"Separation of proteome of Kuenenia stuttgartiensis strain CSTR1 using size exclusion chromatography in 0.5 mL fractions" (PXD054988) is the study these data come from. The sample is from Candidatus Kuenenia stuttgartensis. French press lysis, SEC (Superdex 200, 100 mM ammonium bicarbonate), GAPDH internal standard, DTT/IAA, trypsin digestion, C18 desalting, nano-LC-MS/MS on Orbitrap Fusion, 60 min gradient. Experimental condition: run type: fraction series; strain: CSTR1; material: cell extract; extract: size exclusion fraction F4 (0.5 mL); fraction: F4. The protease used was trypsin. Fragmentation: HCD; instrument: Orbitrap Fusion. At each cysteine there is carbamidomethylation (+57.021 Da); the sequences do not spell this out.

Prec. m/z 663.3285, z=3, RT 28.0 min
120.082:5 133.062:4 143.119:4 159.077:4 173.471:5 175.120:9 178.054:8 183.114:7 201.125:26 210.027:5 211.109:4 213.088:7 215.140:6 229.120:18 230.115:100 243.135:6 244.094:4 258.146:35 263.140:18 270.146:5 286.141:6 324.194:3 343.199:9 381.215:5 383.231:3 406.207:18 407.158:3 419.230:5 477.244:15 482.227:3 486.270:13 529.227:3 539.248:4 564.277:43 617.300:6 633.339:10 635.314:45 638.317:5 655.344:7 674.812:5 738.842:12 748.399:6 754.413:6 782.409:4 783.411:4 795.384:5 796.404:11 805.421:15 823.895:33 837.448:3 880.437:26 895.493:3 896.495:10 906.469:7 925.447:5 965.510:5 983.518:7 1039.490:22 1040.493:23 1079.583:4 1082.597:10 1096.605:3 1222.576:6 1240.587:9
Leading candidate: EVIGLQDGFTTGLASAGSSR with a sodium ion in place of a proton (+21.982 Da); the site is not settled - 0.90
Measured neutral mass: 1986.964 Da
Peaks accounted for: immonium F = 120.082; int(TG) = 159.077; y1 = 175.120; a2 = 201.125; b2-H2O = 211.109; b2 = 229.120; int(ASA) = 230.115; b3-H2O = 324.194; int(TGLA) = 343.199; b4-H2O = 381.215; y4 = 406.207; y5 = 477.244; y6 = 564.277; y7-H2O = 617.300; y7 = 635.314; y14++ = 674.812; y15++ = 738.842; y8 = 748.399; y16++ = 795.384; y9 = 805.421; y17++ = 823.895; y18++ = 880.437; y10 = 906.469; b12-H2O = 1222.576; b12 = 1240.587